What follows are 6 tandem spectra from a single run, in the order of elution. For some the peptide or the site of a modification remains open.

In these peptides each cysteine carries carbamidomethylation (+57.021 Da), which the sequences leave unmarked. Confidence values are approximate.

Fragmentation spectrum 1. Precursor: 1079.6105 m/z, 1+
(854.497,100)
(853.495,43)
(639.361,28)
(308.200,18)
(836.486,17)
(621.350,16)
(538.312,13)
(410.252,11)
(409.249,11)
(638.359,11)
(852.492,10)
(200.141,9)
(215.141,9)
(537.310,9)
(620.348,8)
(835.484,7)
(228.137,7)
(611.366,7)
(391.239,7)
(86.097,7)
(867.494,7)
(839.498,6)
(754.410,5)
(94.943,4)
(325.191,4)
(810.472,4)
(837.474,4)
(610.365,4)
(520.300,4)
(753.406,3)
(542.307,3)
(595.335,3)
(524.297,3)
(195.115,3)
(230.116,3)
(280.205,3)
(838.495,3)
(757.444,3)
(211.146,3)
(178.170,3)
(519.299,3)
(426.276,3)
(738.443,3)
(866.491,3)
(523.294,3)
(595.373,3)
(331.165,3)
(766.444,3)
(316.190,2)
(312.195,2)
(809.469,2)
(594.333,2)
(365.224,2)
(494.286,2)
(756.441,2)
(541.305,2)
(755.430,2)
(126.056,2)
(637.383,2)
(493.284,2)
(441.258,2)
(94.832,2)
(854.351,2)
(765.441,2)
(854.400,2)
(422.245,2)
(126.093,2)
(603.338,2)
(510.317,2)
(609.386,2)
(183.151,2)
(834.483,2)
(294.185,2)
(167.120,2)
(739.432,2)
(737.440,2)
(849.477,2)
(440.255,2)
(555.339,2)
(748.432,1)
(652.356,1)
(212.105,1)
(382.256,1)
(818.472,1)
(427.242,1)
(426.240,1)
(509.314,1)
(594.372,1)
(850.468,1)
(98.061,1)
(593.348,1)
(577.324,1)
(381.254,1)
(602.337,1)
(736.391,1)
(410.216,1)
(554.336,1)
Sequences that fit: {"NIPPLTQTPV": "90%"}
Bond coverage: 5 of 9
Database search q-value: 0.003
Protein's organism: Bos taurus
Observed mass: 1078.603 Da
Explained peaks: immonium L/I 86.097, a2 200.141, y2 215.141, b2 228.137, y3 316.190, b3 325.191, b4 422.245, y4-H2O 426.240, y8-H2O 834.483, y8 852.492

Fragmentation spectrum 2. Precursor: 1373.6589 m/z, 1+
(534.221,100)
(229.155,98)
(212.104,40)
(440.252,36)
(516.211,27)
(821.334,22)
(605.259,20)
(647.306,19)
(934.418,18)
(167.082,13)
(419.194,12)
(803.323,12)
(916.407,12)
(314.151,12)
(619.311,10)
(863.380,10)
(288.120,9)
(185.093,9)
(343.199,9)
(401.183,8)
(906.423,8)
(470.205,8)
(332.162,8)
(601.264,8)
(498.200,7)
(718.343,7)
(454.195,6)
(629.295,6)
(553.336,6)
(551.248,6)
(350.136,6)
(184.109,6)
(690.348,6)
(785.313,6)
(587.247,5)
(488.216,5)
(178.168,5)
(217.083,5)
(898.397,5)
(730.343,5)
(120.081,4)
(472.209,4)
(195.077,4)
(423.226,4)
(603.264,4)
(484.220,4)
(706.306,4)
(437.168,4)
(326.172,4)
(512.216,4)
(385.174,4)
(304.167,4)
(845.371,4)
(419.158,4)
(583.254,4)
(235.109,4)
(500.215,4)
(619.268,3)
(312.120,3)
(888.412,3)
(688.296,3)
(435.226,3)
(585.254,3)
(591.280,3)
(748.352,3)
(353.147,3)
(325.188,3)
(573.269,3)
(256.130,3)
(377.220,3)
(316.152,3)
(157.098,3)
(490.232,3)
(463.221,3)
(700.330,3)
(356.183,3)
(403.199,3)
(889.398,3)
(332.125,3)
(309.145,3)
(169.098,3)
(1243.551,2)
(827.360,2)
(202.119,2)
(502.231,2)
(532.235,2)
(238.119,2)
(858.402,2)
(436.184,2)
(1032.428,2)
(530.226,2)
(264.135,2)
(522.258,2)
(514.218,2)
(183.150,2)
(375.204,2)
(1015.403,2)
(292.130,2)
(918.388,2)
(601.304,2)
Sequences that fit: {"TDAPSFSDIPNPI": "99%"}
Bond coverage: 10 of 12
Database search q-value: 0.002
Protein's organism: Bos taurus
Observed mass: 1372.652 Da
Explained peaks: immonium F 120.081, b2 217.083, y2 229.155, internal-APS-H2O 238.119, internal-APS 256.130, b3 288.120, internal-PSF-H2O 314.151, internal-SDI 316.152, y3-H2O 325.188, internal-DIP 326.172, internal-FSD-H2O 332.125, internal-PSF 332.162, y3 343.199, internal-FSD 350.136, b4 385.174, internal-APSF 403.199, internal-PSFS 419.194, internal-SFSD 437.168, y4 440.252, internal-FSDI 463.221, b5 472.209, internal-PSFSD 534.221, y5 553.336, a6 591.280, b6-H2O 601.264, b6 619.268, internal-PSFSDI 647.306, b7-H2O 688.296, b7 706.306, b8-H2O 803.323, b8 821.334, a9 906.423, b9-H2O 916.407, b9 934.418

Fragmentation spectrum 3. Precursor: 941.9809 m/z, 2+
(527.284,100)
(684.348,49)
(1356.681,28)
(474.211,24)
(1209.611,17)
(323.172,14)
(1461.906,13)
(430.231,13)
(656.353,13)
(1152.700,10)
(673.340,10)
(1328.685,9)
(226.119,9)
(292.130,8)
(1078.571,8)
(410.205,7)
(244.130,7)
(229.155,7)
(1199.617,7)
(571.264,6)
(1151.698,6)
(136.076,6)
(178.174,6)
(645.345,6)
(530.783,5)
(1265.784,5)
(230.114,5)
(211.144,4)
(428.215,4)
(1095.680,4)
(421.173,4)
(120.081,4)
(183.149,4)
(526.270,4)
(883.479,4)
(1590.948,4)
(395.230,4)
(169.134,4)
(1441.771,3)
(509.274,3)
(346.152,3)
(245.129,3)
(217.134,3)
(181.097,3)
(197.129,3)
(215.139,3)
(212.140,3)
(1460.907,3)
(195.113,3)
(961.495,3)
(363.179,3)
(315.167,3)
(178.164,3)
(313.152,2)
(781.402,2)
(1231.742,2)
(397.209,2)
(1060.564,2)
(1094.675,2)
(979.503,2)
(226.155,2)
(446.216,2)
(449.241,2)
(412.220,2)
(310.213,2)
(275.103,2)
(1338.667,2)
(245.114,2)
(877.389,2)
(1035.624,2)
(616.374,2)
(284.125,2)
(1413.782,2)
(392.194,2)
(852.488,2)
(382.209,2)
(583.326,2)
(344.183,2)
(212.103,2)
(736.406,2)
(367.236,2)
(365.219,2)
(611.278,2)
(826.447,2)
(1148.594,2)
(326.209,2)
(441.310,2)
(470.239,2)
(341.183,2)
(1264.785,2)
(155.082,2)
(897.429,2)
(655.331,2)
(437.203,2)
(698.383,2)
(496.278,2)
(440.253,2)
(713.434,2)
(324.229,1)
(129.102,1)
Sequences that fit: {"[Gln->pyro-Glu]-QPHQPLPPTVMFPPQSV": "99%"}
Bond coverage: 10 of 16
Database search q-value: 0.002
Protein's organism: Bos taurus
Observed mass: 1881.947 Da
Explained peaks: immonium F 120.081, a2 181.097, internal-PL-CO 183.149, internal-PP 195.113, internal-PL 211.144, internal-FP-CO 217.134, internal-QP 226.119, internal-FP 245.129, internal-PQS 313.152, y3-H2O 315.167, internal-PPQ 323.172, b3 346.152, internal-PHQ 363.179, internal-PPTV 395.230, internal-PPQS 410.205, y4-H2O 412.220, y4 430.231, a4 446.216, internal-FPPQ 470.239, b4 474.211, y5-H2O 509.274, internal-PPTVM 526.270, y5 527.284, b10-H2O 2+ 530.783, b5 571.264, a6 656.353, internal-PPTVMF 673.340, b6 684.348, b7 781.402, b9-H2O 961.495, b9 979.503, b10-H2O 1060.564, b10 1078.571, y11 1199.617, b11 1209.611, a12 1328.685, b12-H2O 1338.667, b12 1356.681

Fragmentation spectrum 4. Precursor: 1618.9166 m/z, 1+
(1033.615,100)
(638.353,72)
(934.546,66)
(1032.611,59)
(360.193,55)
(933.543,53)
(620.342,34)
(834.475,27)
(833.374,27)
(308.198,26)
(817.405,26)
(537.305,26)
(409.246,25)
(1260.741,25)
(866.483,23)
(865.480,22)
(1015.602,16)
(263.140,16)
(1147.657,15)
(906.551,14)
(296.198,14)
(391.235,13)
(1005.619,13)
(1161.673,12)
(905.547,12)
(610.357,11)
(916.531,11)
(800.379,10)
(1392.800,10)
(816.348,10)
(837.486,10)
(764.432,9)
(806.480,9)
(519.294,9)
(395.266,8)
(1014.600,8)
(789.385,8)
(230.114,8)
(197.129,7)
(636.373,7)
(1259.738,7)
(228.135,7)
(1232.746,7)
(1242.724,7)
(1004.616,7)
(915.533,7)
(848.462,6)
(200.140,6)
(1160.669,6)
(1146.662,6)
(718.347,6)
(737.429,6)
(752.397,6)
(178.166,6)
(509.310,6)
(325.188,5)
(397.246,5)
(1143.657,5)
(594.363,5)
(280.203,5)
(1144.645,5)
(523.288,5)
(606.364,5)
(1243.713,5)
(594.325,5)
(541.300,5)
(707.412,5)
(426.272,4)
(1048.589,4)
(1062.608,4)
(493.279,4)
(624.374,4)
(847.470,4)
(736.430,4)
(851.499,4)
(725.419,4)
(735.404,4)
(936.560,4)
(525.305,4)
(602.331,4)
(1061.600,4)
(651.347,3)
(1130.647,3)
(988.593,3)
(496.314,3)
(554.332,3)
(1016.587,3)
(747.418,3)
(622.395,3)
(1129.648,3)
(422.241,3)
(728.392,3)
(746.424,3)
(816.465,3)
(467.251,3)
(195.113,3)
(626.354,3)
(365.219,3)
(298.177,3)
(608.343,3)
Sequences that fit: {"NIPPLTQTPVVVPPF": "99%"}
Bond coverage: 10 of 14
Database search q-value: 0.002
Protein's organism: Bos taurus
Observed mass: 1617.909 Da
Explained peaks: a2 200.140, b2 228.135, y2 263.140, b3 325.188, y3 360.193, b4 422.241, b6 636.373, b7-H2O 746.424, b7 764.432, y8-H2O 837.486, b8-H2O 847.470, b8 865.480, b8 iso1 866.483, b10 1061.600, b10 iso1 1062.608, b11 1160.669, b12 1259.738

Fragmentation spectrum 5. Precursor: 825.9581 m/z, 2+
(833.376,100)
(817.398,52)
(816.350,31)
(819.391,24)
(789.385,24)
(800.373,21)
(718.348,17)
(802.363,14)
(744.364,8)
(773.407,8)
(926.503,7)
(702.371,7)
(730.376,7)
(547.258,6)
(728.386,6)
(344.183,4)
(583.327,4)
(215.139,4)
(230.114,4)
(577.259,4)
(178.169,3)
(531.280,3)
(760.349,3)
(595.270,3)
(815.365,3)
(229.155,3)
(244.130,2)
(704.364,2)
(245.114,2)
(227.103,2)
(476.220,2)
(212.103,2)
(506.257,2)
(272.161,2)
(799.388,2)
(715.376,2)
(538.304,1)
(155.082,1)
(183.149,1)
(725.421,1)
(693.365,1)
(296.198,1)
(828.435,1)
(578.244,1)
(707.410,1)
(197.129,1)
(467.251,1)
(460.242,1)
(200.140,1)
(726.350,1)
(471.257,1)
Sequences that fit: {"TQTPVVVPPFLQPEV": "60%"}
Observed mass: 1649.902 Da
Explained peaks: b2-H2O 212.103, b2 230.114, y3 344.183, b7-H2O 707.410, y6-NH3 715.376, b7 725.421, y8 926.503

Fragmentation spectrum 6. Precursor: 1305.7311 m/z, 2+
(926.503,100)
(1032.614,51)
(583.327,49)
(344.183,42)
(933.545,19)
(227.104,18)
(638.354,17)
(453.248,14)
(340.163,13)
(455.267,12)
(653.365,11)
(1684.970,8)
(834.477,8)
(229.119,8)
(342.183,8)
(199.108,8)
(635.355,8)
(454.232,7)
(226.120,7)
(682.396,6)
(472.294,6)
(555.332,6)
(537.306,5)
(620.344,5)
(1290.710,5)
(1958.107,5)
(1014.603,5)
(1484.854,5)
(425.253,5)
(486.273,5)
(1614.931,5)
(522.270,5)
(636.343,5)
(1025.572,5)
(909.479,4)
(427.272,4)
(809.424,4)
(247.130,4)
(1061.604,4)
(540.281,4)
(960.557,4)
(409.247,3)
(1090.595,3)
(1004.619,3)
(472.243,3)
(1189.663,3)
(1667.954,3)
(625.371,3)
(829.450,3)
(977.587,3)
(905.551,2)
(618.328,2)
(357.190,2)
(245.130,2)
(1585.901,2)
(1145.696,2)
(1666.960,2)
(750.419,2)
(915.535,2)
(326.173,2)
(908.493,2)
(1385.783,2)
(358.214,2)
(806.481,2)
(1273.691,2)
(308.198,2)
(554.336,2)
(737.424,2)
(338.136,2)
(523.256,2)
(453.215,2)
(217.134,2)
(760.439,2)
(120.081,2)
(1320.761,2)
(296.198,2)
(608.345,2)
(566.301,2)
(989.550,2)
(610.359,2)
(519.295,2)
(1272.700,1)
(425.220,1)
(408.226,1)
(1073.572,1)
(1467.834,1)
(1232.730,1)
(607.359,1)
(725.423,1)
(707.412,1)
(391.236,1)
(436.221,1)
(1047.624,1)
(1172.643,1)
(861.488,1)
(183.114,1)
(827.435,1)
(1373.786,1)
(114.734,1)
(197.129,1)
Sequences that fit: {"SLPQNIPPLTQTPVVVPPFLQPEV": "99%"}
Bond coverage: 13 of 23
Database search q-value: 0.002
Protein's organism: Bos taurus
Observed mass: 2609.448 Da
Explained peaks: immonium F 120.081, b2-H2O 183.114, internal-PV 197.129, internal-TP 199.108, internal-PF-CO 217.134, internal-PQ 226.120, internal-PE 227.104, y2-H2O 229.119, internal-PF 245.130, y2 247.130, internal-PVV 296.198, internal-IPP 308.198, y3-H2O 326.173, internal-PQN 340.163, internal-PPF 342.183, y3 344.183, internal-PFL 358.214, b4-H2O 408.226, internal-PPLT 409.247, internal-LPQN 453.248, y4-H2O 454.232, internal-PPFL 455.267, y4 472.243, internal-PFLQ 486.273, b5-H2O 522.270, b5-NH3 523.256, internal-PPLTQ 537.306, b5 540.281, internal-PPFLQ 583.327, a6 625.371, b6-H2O 635.355, b6-NH3 636.343, internal-PPLTQT 638.354, b6 653.365, b7 750.419, y7 829.450, y8-H2O 908.493, y8-NH3 909.479, y8 926.503, b9 960.557, y9 1025.572, b10 1061.604, b11-NH3 1172.643, b11 1189.663, b12-H2O 1272.700, b12-NH3 1273.691, b12 1290.710, y12 1320.761, b15 1585.901, b16-H2O 1666.960, b16-NH3 1667.954, b16 1684.970, y18 1958.107

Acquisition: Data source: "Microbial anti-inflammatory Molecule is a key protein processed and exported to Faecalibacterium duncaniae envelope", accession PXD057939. The biological material was derived from Faecalibacterium duncaniae. The sample: strain: A2-165; medium: BHIS-GAC (brain heart infusion, yeast extract, glucose, acetate, cysteine); material: culture supernatant; extract: Oasis HLB solid-phase extraction, 10 kDa filtrate (peptides); time: 25 h (late stationary phase). The peptides were not produced by a protease digestion step. The fragmentation method was HCD, and the measurements were made on Orbitrap Fusion Lumos.